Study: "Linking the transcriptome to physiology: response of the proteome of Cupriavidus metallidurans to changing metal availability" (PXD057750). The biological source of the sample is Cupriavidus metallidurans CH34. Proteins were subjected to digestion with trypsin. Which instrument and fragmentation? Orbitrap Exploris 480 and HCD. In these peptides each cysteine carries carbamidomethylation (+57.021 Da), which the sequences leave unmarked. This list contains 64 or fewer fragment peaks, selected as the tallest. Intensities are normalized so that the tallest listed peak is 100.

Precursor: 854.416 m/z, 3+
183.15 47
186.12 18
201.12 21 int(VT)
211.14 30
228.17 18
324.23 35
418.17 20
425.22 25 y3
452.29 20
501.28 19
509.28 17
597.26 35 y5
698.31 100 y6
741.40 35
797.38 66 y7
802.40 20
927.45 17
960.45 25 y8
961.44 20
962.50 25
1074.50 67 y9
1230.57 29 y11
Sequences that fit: {"MGTGLLVTELMGQGVNYVTGDYSR": "90%"}
Mods: none | Calculated mass: 2560.2302 Da | Cleavages seen: 7 of 23 | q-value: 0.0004 | Organism: Cupriavidus metallidurans | Neutral mass: 2560.226 Da